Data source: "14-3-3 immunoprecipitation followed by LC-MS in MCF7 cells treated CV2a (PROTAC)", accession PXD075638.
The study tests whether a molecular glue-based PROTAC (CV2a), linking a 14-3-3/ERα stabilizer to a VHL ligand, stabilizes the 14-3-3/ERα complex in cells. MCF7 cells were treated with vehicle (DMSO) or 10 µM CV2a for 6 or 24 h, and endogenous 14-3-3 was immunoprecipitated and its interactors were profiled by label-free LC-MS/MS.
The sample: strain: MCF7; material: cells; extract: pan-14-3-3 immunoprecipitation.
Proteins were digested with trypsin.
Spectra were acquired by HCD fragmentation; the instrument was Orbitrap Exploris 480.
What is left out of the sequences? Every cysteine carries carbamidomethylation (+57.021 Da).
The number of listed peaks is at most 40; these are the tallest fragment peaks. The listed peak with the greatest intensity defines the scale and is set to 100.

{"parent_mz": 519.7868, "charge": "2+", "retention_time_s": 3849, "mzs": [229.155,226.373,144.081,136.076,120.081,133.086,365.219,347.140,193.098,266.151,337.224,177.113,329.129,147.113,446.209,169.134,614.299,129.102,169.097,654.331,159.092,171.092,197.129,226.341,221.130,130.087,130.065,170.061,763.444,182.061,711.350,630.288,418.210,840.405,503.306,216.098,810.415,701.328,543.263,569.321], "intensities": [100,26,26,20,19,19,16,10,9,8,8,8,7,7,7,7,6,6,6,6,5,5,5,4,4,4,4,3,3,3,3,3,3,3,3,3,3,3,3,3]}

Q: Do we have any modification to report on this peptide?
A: None to report.

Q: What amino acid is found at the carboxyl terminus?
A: Leucine or isoleucine, L/I.

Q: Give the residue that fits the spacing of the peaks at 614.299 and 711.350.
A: The observed gap, 97.051, agrees with the residue mass of proline (P), 97.053.

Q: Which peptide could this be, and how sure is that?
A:
1. MSQVPAPVPL (prob. 99%)

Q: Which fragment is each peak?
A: 229.155 (y2), 266.151 (PAP internal), 329.129 (b3-H2O), 347.140 (b3), 365.219 (VPAP internal), 418.210 (a4), 446.209 (b4), 543.263 (b5), 614.299 (b6), 711.350 (b7), 810.415 (b8)

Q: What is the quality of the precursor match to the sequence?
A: The calculated value is m/z 519.7863, and the resulting error is +1.1 ppm.